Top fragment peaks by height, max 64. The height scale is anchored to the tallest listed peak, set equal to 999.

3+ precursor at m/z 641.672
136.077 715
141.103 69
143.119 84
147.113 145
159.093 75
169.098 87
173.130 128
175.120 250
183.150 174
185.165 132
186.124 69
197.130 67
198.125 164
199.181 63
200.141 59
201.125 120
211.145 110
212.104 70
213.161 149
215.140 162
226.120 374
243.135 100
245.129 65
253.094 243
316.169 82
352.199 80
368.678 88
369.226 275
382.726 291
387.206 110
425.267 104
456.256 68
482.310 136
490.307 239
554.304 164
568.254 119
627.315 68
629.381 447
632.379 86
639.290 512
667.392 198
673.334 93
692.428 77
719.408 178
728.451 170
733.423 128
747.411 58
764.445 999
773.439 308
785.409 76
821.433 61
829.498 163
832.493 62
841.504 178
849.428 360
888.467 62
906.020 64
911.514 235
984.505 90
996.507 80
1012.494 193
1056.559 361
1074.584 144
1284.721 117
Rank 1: DHPAFAPLYFPLELHR 99%
Molecular formula: C93H131N23O22
Monoisotopic mass: 1921.9839 Da
Intensity explained: 58%
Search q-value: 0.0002
Protein: Heme oxygenase 1 (HMOX2, F6Z702)
Protein positions: 90-105
Measured neutral mass: 1921.994 Da
Assignments:
136.077 715 immonium Y
141.103 69 internal PA-28
143.119 84 unassigned
147.113 145 unassigned
159.093 75 unassigned
169.098 87 internal PA
173.130 128 unassigned
175.120 250 y1
183.150 174 internal PL-28
185.165 132 unassigned
186.124 69 unassigned
197.130 67 unassigned
198.125 164 unassigned
199.181 63 unassigned
200.141 59 unassigned
201.125 120 unassigned
211.145 110 internal PL
212.104 70 unassigned
213.161 149 unassigned
215.140 162 internal LE-28
226.120 374 unassigned
243.135 100 internal LE
245.129 65 internal FP
253.094 243 b2
316.169 82 internal PAF
352.199 80 unassigned
368.678 88 b7(2+)
369.226 275 unassigned
382.726 291 y6(2+)
387.206 110 internal PAFA
425.267 104 y3
456.256 68 y7(2+)
482.310 136 unassigned
490.307 239 unassigned
554.304 164 y4
568.254 119 b5
627.315 68 unassigned
629.381 447 unassigned
632.379 86 unassigned
639.290 512 b6
667.392 198 y5
673.334 93 unassigned
692.428 77 unassigned
719.408 178 unassigned
728.451 170 unassigned
733.423 128 unassigned
747.411 58 y6-17
764.445 999 y6
773.439 308 unassigned
785.409 76 unassigned
821.433 61 a8
829.498 163 unassigned
832.493 62 unassigned
841.504 178 unassigned
849.428 360 b8
888.467 62 unassigned
906.020 64 unassigned
911.514 235 y7
984.505 90 a9
996.507 80 unassigned
1012.494 193 b9
1056.559 361 y8-18
1074.584 144 y8
1284.721 117 y10

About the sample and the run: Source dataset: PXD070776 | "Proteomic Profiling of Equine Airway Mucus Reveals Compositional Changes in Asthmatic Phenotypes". The sample was obtained from Equus caballus. Conditions of this sample: material: airway mucus from bronchoalveolar lavage fluid; extract: Alcian Blue precipitated mucus pellet, FASP tryptic digest. The digest was prepared with trypsin. Spectra from Q Exactive HF, fragmentation method HCD.